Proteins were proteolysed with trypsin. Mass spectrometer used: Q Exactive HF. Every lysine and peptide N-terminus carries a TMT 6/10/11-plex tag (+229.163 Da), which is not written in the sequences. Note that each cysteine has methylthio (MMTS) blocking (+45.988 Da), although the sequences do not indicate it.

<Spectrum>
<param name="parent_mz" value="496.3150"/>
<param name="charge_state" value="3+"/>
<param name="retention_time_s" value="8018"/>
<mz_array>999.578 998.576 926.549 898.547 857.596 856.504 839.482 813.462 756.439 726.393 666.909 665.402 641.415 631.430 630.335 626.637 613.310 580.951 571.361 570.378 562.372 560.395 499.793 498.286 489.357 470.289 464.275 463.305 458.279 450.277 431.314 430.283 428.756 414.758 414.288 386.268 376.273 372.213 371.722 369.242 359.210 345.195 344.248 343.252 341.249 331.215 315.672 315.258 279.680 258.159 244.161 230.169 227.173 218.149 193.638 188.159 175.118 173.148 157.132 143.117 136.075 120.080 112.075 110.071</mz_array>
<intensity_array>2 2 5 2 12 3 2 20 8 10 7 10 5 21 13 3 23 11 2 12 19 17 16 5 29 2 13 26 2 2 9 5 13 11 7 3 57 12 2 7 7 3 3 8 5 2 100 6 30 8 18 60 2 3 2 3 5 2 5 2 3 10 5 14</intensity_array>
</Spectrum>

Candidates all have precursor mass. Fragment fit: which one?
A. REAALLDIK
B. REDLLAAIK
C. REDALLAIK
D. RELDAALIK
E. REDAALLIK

B; REDLLAAIK. b and y ions matched: 7 for A, 16 for B, 12 for C, 9 for D and 10 for E.

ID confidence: near certain, 99%
Assigned peaks: 193.638 [b1^2] | 227.173 [internal LL] | 230.169 [whole tag] | 258.159 [b2^2] | 315.672 [b3^2] | 372.213 [b4^2] | 376.273 [y1] | 386.268 [b1] | 428.756 [b5^2] | 464.275 [b6^2] | 489.357 [y2] | 498.286 [b2-NH3] | 499.793 [b7^2] | 560.395 [y3] | 613.310 [b3-NH3] | 630.335 [b3] | 631.430 [y4] | 726.393 [b4-NH3] | 839.482 [b5-NH3] | 856.504 [b5] | 857.596 [y6] | 998.576 [b7] | 999.578 [b7 iso1]